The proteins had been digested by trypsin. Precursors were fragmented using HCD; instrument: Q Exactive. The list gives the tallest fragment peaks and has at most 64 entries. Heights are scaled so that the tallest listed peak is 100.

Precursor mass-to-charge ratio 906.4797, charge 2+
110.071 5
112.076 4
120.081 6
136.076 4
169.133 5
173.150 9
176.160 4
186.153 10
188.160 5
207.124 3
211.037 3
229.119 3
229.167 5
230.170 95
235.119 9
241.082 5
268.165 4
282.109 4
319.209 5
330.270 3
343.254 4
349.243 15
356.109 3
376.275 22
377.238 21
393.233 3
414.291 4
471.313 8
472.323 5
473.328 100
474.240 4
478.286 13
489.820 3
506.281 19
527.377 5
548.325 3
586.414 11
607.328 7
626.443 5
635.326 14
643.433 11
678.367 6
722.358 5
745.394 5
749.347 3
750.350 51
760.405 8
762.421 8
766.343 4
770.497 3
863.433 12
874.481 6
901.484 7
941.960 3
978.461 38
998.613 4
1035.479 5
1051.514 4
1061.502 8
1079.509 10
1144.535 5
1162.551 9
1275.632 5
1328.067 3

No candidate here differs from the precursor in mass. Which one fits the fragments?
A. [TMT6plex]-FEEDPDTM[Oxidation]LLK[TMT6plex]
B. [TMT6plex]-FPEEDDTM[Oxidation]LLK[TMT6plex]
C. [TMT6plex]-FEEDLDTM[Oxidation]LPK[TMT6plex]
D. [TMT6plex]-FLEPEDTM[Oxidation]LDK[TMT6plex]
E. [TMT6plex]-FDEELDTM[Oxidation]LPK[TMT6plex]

Candidate C: [TMT6plex]-FEEDLDTM[Oxidation]LPK[TMT6plex]. Totals of matched b and y ions: 5 for A, 2 for B, 10 for C, 2 for D and 8 for E.

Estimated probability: 0.99
Fragment ions: [(376.28, "y1"), (473.33, "y2"), (586.41, "y3"), (377.24, "b1"), (506.28, "b2"), (635.33, "b3"), (750.35, "b4"), (863.43, "b5"), (978.46, "b6"), (1079.51, "b7"), (770.50, "y5-CH4SO"), (998.61, "y7-CH4SO"), (1061.50, "b7-H2O"), (1162.55, "b8-CH4SO"), (1275.63, "b9-CH4SO"), (349.24, "a1"), (478.29, "a2"), (607.33, "a3"), (722.36, "a4"), (1051.51, "a7"), (874.48, "precursor-CH4SO++"), (229.12, "internal-DL"), (120.08, "immonium F"), (230.17, "tag ion")]